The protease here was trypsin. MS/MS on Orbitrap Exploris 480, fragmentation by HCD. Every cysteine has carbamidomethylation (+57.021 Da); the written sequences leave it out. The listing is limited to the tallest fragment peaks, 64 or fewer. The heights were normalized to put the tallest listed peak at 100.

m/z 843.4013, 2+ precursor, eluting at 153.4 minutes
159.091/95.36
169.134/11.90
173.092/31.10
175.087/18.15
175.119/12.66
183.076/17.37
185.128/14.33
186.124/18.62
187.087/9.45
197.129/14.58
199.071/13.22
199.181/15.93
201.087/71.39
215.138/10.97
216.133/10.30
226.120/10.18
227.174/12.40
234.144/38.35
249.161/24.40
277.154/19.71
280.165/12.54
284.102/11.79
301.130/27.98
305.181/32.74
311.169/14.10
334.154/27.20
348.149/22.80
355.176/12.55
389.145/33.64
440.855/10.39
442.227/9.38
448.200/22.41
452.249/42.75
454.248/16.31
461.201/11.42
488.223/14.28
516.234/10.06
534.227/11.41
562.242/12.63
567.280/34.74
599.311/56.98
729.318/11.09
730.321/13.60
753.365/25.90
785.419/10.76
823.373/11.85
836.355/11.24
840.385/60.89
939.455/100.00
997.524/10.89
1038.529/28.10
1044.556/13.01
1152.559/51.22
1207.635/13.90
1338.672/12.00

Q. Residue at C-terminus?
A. That is lysine (K).

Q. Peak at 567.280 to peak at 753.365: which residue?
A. Delta = 186.085; match: tryptophan (W) (residue mass 186.079).

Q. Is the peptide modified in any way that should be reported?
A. The answer is no.

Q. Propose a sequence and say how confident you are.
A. EAFWNVVSWDFASK (0.99)

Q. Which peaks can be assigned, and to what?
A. 234.144 y2; 305.181 y3; 452.249 y4; 567.280 y5; 753.365 y6; 840.385 y7; 939.455 y8; 1038.529 y9; 1152.559 y10; 1338.672 y11; 201.087 b2; 348.149 b3; 534.227 b4; 216.133 y2-H2O; 823.373 y7-NH3; 183.076 b2-H2O; 516.234 b4-H2O; 730.321 b6-NH3; 173.092 a2; 301.130 int WN; 334.154 int FW; 389.145 int SWD; 448.200 int FWN; 159.091 W immonium

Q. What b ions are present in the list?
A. b2, b3 and b4.

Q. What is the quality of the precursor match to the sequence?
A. Theoretical m/z 843.4016; mass error -0.3 ppm.